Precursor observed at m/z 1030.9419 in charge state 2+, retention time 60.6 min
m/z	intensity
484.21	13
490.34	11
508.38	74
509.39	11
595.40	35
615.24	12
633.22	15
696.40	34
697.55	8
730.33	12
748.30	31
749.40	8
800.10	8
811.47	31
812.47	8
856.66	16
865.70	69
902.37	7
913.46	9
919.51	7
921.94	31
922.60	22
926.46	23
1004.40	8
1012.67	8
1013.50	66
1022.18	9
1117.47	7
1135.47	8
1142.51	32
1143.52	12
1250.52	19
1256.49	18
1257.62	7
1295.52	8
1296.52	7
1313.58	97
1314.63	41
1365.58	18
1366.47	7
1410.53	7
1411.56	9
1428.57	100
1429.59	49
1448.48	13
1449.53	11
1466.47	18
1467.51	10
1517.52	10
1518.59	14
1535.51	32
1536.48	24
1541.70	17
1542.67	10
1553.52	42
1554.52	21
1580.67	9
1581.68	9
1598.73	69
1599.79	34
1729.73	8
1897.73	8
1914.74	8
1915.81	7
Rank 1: MSLMGLDGNDTDDTSPTYK (almost certain, 99%)
Monoisotopic mass: 2059.8714 Da | Error: -1.1 ppm | Share of listed intensity explained: 82% | Backbone bonds with an ion: 14 of 18 | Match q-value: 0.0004 | Organism: Bacteroides thetaiotaomicron | Precursor neutral mass: 2059.869 Da | Order not shown by the fragments: M1-S2, D10-T11, P16-Y18
Identified fragments: {"y4": 508.38, "y5": 595.40, "y6": 696.40, "y7": 811.47, "y8": 926.46, "y10": 1142.51, "y11": 1256.49, "y12": 1313.58, "y13": 1428.57, "y14": 1541.70, "y15": 1598.73, "y15^2+": 800.10, "y16": 1729.73, "y16^2+": 865.70, "y17^2+": 921.94, "b6": 633.22, "b7": 748.30, "b9": 919.51, "b11": 1135.47, "b12": 1250.52, "b13": 1365.58, "b14": 1466.47, "b15": 1553.52, "b18": 1914.74, "y4-H2O": 490.34, "y12-H2O": 1295.52, "y13-H2O": 1410.53, "y13-NH3": 1411.56, "y15-H2O": 1580.67, "y15-NH3": 1581.68, "b6-H2O": 615.24, "b7-H2O": 730.33, "b9-NH3": 902.37, "b11-H2O": 1117.47, "b18-NH3": 1897.73, "precursor-H2O^2+": 1022.18, "y4 isotope": 509.39, "y6 isotope": 697.55, "b7 isotope": 749.40, "y7 isotope": 812.47, "y10 isotope": 1143.52, "y11 isotope": 1257.62, "y12 isotope": 1314.63, "b13 isotope": 1366.47, "y13 isotope": 1429.59, "b14 isotope": 1467.51, "y14 isotope": 1542.67, "b15 isotope": 1554.52, "y15 isotope": 1599.79, "b18 isotope": 1915.81}

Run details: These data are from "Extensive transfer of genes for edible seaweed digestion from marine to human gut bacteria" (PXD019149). Sample origin: Bacteroides thetaiotaomicron. Recorded for this sample: strain: 3731. For digestion, trypsin was used. Note that the data were acquired on LTQ Orbitrap Classic with CID fragmentation. Fragment tolerance: 0.5 m/z.